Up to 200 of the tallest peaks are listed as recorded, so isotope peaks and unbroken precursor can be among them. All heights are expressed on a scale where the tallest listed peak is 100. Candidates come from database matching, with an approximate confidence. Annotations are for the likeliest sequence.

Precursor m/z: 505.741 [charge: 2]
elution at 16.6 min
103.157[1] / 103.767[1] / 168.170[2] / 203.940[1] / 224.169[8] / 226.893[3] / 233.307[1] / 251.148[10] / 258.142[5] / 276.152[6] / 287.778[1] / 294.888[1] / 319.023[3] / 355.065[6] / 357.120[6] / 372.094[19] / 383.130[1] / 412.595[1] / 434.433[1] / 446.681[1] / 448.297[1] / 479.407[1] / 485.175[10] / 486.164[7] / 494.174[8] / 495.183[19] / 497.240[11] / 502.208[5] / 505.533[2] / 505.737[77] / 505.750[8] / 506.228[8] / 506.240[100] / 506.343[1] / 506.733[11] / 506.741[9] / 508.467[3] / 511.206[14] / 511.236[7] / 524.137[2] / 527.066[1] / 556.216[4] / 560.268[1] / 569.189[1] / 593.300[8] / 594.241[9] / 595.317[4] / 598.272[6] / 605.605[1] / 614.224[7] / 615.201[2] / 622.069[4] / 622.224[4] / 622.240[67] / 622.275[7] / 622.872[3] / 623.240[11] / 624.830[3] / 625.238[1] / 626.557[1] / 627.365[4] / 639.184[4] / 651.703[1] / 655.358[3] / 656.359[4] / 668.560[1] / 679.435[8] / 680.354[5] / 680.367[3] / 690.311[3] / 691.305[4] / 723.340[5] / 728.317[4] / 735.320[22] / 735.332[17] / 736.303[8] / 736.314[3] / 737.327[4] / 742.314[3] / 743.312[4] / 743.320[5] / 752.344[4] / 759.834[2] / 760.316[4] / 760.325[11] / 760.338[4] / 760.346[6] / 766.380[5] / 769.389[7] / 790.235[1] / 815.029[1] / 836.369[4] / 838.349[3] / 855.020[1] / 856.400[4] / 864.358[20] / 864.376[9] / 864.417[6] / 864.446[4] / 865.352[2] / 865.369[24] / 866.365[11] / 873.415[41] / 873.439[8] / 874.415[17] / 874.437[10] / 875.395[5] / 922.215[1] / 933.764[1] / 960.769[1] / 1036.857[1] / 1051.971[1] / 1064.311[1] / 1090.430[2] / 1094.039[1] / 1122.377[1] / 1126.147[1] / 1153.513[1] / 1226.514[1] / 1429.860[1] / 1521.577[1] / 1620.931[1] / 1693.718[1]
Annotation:
  251.148 b2
  258.142 y2-H2O
  276.152 y2
  485.175 LY[+79.9663]Q internal
  494.174 b3
  505.737 prec²⁺
  594.241 a4
  622.240 b4
  623.240 b4 M+1
  735.320 b5
  742.314 y5-H2O
  743.312 y5-NH3
  760.325 y5
  836.369 a6
  856.400 y6-NH3
  864.358 b6
  873.415 y6
  874.415 y6 M+1
Top hit: HLY[+79.9663]QIEK
Assignment confidence: confident
Modifications: phosphorylation on Y3
Molecular formula: C43H68N11O15P
Bonds covered: 6 of 6
Protein: Phosphatidylinositol 4-phosphate 3-kinase C2 domain-containing subunit alpha (PIK3C2A, O00443)
Protein positions: 533-539
Taxon: Homo sapiens
Observed mass: 1009.467 Da

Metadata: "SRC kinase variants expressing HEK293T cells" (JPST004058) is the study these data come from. Sample origin: Homo sapiens. Recorded for this sample: strain: HEK293T; material: cell lysate; extract: TiO2 phosphopeptide enrichment. The proteins had been digested by trypsin.